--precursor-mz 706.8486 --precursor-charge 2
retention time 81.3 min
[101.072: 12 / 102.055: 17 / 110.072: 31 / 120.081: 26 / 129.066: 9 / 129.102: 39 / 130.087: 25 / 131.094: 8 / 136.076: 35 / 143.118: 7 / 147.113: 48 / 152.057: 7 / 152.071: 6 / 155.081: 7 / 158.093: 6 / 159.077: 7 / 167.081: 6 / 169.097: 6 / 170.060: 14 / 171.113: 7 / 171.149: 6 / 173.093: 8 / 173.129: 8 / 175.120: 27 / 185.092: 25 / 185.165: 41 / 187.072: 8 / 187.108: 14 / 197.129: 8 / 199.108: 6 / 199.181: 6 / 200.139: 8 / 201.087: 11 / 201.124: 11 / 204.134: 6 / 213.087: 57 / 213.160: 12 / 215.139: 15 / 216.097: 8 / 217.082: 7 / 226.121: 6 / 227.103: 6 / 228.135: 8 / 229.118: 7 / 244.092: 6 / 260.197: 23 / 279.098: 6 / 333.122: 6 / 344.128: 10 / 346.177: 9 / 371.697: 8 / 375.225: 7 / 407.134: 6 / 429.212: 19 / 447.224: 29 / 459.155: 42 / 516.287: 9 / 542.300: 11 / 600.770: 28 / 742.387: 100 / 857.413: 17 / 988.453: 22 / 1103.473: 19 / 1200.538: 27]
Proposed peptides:
1. IVPDMDPEQVNR: 0.99
Monoisotopic mass: 1411.6766 Da; Mass error: +4.3 ppm; Intensity explained: 40%; Bond coverage: 7 of 11; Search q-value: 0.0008; Source protein: Peptidase M20 dimerisation domain-containing protein (pes-9, O18000)
Peak identities:
101.072 → imm(Q)
102.055 → imm(E)
158.093 → y1-NH3
175.120 → y1
185.165 → a2
213.160 → b2
344.128 → internal-PDM
371.697 → y6++
429.212 → y7++
459.155 → internal-PDMD
516.287 → y4
600.770 → y10++
742.387 → y6
857.413 → y7
988.453 → y8
1103.473 → y9
1200.538 → y10

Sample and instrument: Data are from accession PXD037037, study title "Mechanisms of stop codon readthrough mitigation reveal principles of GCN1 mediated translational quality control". Organisms in this study: Caenorhabditis elegans and Homo sapiens. Digestion: trypsin. Setup: Q Exactive HF, HCD.